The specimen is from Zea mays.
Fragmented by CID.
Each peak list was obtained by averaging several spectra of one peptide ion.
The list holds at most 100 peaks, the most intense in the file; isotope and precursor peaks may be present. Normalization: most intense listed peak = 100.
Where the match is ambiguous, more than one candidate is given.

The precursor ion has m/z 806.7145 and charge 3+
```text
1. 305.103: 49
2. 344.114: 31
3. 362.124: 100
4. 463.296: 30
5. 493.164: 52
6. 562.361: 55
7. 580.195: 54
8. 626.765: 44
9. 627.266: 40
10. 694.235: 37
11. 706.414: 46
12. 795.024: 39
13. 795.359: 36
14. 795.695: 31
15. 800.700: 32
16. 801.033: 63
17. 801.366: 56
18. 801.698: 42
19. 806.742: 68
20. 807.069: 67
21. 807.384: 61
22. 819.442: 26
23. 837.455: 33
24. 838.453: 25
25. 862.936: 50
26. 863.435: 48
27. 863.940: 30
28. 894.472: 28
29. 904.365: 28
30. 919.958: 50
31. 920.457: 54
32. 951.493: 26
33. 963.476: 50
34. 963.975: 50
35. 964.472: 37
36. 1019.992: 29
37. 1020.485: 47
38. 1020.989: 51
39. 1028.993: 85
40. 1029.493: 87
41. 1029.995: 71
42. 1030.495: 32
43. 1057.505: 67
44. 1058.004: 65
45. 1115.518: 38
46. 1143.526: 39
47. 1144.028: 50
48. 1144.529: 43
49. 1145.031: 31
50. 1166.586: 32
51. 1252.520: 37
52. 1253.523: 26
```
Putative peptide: HIVLVGSMGGTNPNHPLNSMGN(+0.98)GN
Certainty: 85%
Competing matches: HIVLVGSMGGTNPNHPLNSMGNGN(+0.98), probability 10%
Monoisotopic mass: 2417.1216 Da; Bonds covered: 14 of 23; Order not fixed by the main ion series: H1-L4, G6-S7, T11-N12, P13-H15, P16-L17, N22-G23
Peak labels (first sequence): 305.103 y3 | 344.114 y4-H2O | 362.124 y4 | 463.296 b4 | 493.164 y5 | 562.361 b5 | 580.195 y6 | 626.765 y12++ | 627.266 y12++ isotope | 694.235 y7 | 706.414 b7 | 800.700 parent-H2O+++ | 801.033 parent-NH3+++ | 801.366 parent-NH3+++ isotope | 801.698 parent-NH3+++ 2nd isotope | 819.442 b8-H2O | 837.455 b8 | 838.453 b8 isotope | 862.936 b17++ | 863.435 b17++ isotope | 863.940 b17++ 2nd isotope | 894.472 b9 | 904.365 y9 | 919.958 b18++ | 920.457 b18++ isotope | 951.493 b10 | 963.476 b19++ | 963.975 b19++ isotope | 964.472 b19++ 2nd isotope | 1019.992 b20-H2O++ | 1020.485 b20-NH3++ | 1020.989 b20-NH3++ isotope | 1028.993 b20++ | 1029.493 b20++ isotope | 1029.995 b20++ 2nd isotope | 1030.495 b20++ 3rd isotope | 1057.505 b21++ | 1058.004 b21++ isotope | 1143.526 b23++ | 1144.028 b23++ isotope | 1144.529 b23++ 2nd isotope | 1145.031 b23++ 3rd isotope | 1166.586 b12 | 1252.520 y12 | 1253.523 y12 isotope